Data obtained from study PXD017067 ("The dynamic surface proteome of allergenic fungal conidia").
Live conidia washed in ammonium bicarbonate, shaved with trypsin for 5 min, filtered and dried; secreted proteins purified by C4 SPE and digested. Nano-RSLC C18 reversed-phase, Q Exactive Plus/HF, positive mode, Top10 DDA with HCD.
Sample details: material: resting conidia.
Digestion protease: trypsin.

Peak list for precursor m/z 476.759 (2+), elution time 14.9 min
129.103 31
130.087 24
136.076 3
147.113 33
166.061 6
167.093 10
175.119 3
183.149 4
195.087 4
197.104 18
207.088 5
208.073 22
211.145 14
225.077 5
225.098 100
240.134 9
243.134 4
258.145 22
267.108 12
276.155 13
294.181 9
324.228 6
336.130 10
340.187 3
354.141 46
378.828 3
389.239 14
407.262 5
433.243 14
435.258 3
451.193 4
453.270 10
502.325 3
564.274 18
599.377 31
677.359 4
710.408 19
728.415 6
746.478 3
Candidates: {"SHEPLLEK": "99%"}
Mods: none; Molecular formula: C42H69N11O14; Bond coverage: 7 of 7; Observed mass: 951.503 Da; Peptide ends: one end was not made by the enzyme; Order not shown by the fragments: none
What each peak is: y1+ at 147.11; y2+ at 276.16; y3+ at 389.24; y4+ at 502.33; y5+ at 599.38; y6+ at 728.42; y7++ at 433.24; b2+ at 225.10; b3+ at 354.14; b4+ at 451.19; b5+ at 564.27; b6+ at 677.36; y1-H2O+ at 129.10; y1-NH3+ at 130.09; y2-H2O+ at 258.15; y6-H2O+ at 710.41; b2-H2O+ at 207.09; b3-H2O+ at 336.13; a2+ at 197.10; internal PL-CO at 183.15; internal PL at 211.15; internal LE at 243.13; internal HE at 267.11; internal PLL at 324.23; internal EPL at 340.19; internal EPLL at 453.27